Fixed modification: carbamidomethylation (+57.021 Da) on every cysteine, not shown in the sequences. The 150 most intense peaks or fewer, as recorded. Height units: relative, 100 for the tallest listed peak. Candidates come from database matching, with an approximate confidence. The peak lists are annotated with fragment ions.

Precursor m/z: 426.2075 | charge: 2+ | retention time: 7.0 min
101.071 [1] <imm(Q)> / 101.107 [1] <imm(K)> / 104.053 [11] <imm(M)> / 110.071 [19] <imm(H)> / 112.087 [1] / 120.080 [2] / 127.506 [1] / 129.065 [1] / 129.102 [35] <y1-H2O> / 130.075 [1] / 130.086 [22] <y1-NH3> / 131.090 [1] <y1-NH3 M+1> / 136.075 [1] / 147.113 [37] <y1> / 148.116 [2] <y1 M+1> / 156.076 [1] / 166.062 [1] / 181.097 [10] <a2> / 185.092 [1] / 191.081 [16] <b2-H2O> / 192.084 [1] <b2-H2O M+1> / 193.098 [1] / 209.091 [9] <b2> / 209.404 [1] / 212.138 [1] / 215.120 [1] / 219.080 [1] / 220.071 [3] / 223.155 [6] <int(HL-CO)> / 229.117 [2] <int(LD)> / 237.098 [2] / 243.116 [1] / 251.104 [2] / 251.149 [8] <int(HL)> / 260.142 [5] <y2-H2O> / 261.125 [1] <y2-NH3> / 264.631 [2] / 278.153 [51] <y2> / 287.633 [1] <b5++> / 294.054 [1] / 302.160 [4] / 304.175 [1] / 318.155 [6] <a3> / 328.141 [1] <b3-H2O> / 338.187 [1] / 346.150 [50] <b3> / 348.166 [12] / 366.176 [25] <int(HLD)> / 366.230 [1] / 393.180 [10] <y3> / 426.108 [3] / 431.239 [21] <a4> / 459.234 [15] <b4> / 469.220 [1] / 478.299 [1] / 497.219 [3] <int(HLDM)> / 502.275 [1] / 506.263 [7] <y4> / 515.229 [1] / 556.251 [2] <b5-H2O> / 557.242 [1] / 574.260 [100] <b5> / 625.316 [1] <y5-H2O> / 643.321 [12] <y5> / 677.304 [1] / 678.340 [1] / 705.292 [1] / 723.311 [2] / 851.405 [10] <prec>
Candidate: (-17.03)-QPHLDMK
ID confidence: 0.99
Chemical formula: C37H58N10O11S
Calculated mass: 850.4007 Da
Error: -0.3 ppm
Bond coverage: 5 of 6
Neutral mass: 850.400 Da
Order not fixed by the main ion series: Q1-P2

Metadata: The digest was prepared with trypsin. Analysis was carried out on Orbitrap Fusion Lumos.